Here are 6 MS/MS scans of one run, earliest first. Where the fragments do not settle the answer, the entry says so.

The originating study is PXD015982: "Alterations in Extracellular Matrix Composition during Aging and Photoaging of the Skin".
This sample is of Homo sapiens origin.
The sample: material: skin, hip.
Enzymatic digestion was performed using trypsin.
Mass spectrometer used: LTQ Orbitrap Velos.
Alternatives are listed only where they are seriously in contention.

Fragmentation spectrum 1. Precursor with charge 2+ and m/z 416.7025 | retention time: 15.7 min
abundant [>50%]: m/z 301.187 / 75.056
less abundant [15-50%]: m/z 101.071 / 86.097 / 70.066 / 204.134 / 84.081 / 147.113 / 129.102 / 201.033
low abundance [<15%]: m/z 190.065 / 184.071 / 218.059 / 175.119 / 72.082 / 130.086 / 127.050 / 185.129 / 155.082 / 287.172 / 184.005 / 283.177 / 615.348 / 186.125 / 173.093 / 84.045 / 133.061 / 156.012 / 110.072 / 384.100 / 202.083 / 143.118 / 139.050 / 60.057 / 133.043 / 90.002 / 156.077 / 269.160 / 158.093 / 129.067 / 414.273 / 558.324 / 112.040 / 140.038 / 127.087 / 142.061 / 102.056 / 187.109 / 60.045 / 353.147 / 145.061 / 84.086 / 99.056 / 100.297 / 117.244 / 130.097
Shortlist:
1) GC[Carbamidomethyl]GSGLPGK 99%
Modifications: carbamidomethylation on C2
Stretches of unproven order: G1-C2, S4-G5
Fragment assignments:
147.113  y1
204.134  y2
301.187  y3
414.273  y4
558.324  y6
615.348  y7
218.059  b2
129.102  y1-H2O
130.086  y1-NH3
186.125  y2-H2O
187.109  y2-NH3
283.177  y3-H2O
190.065  a2
127.050  internal GS-H2O
127.087  internal PG-CO
145.061  internal GS
155.082  internal PG
184.071  internal GSG-H2O
202.083  internal GSG
60.045  imm(S)
70.066  imm(P)
84.081  imm(K-NH3)
86.097  imm(L/I)
133.043  imm(C(cam))

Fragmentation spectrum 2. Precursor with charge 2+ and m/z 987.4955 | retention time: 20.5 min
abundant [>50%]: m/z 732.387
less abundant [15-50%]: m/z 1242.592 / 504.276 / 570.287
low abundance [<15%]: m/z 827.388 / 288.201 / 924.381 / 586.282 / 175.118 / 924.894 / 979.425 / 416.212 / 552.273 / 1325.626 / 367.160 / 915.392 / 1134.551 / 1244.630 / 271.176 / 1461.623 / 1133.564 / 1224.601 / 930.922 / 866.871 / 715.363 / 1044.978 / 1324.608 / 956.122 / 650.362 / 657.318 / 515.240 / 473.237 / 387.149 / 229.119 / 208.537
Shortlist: not identified

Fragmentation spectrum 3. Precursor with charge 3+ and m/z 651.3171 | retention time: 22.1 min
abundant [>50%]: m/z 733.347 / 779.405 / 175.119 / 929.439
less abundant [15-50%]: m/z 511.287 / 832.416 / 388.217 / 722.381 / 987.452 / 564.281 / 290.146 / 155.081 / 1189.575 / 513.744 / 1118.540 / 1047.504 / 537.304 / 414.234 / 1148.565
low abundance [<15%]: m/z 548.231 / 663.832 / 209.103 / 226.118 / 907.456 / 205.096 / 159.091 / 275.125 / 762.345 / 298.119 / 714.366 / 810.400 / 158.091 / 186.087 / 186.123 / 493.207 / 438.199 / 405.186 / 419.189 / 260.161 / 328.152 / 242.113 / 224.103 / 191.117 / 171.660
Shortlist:
1) FGQGVHHAASQVGKEEDR 99%
Modifications: none
Stretches of unproven order: F1-G2, G4-H7, S10-Q11, G13-K14
Fragment assignments:
175.119  y1
290.146  y2
419.189  y3
548.231  y4
733.347  y6
832.416  y7
1047.504  y9
1118.540  y10
1189.575  y11
810.400  y15^2
205.096  b2
158.091  y1-NH3
414.234  internal VGKE

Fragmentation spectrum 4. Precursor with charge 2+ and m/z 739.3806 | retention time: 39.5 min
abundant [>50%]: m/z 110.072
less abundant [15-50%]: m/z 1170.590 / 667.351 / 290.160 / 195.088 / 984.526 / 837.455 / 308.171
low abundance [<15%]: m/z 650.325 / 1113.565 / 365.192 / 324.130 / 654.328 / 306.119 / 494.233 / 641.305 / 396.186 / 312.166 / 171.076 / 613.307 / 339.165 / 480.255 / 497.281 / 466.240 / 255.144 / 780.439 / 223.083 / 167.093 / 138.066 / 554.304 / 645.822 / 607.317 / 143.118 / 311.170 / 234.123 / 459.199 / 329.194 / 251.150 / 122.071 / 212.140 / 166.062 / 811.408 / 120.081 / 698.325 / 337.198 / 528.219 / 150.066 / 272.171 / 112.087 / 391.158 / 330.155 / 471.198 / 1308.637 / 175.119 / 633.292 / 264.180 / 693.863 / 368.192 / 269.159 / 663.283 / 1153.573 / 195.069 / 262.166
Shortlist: no reliable match

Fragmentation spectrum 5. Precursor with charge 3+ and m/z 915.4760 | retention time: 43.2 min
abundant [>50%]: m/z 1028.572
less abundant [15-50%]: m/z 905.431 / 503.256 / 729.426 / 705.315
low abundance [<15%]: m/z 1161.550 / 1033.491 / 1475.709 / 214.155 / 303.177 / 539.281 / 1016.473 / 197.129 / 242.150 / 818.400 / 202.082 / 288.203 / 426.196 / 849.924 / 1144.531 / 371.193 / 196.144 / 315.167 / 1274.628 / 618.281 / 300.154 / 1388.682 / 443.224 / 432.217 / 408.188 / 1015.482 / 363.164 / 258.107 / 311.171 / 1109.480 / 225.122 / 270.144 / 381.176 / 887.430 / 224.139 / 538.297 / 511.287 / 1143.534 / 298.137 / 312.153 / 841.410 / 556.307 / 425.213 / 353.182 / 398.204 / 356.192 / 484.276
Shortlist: unassigned

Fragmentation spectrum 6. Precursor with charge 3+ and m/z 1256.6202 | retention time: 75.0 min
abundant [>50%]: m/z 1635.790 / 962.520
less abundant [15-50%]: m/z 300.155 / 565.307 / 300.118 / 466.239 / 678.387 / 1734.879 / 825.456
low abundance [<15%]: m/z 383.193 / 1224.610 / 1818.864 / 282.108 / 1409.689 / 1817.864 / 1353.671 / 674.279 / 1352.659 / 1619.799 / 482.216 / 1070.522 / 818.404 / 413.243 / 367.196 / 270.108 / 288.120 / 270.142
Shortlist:
1) LGELTVTDATPDSLSLSWM[Oxidation]VPEGQFDHFLVQYR 90%
Modifications: oxidation on M19
Stretches of unproven order: L1-E3, T5-M19, P21-E22, F25-D26, Q31-R33
Fragment assignments:
466.239  y3
565.307  y4
678.387  y5
825.456  y6
962.520  y7
1224.610  y9
1352.659  y10
1409.689  y11
1635.790  y13
818.404  y13^2
1734.879  y14
300.155  b3
413.243  b4
1818.864  y32-H2O^2
270.108  internal TDA-H2O
270.142  internal ATP
282.108  internal PDS-H2O
288.120  internal TDA
300.118  internal PDS
383.193  internal VPEG
674.279  internal PEGQFD
1353.671  y10+i